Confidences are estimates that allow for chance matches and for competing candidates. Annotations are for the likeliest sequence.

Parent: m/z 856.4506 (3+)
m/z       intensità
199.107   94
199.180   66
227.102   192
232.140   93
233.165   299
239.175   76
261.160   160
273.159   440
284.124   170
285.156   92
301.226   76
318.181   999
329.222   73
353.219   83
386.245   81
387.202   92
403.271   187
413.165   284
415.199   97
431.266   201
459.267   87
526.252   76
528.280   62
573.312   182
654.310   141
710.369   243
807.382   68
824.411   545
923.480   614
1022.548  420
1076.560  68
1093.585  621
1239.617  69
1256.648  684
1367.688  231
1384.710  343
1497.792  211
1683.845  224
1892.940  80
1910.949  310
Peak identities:
ion	m/z
y2 +GR	232.140
y4 +NI	459.267
y5 +N	573.312
y6 +H	710.369
y7 +N	824.411
y8 +V	923.480
y9 +V	1022.548
y10 +A	1093.585
y11 +Y	1256.648
y12 +Q	1384.710
y13 +L	1497.792
y15 +GE	1683.845
b3 +GLF	318.181
b4 +I	431.266
y7-NH3	807.382
y10-NH3	1076.560
y11-NH3	1239.617
y12-NH3	1367.688
y17-NH3	1892.940
a4	403.271
int. PE-CO	199.107
int. PE	227.102
int. LF-CO	233.165
int. LF	261.160
int. PEG	284.124
int. NIG	285.156
int. PEGE	413.165
int. PEGEL	526.252
int. PEGELQ	654.310
Interpretation: GLFIINPEGELQYAVVNHNNIGR, high
PTMs: none
Error: +0.3 ppm
Bond coverage: 14 of 22
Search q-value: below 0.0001
Taxon: Priestia megaterium

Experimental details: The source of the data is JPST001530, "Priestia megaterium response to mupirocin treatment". Material from Priestia megaterium NBRC 15308 = ATCC 14581 was analysed. The study examines the expression of two isoleucyl-tRNA synthetase genes (ileS1, constitutive; ileS2, stress-induced and conferring mupirocin resistance) in Priestia megaterium. Cells were grown under control conditions and with mupirocin, and their proteomes were analysed. Proteomic analysis of Priestia megaterium cells on a Q Exactive mass spectrometer. Conditions of this sample: strain: NBRC 15308 (ATCC 14581). For digestion, trypsin was used. Measurements were performed with Q Exactive as the instrument.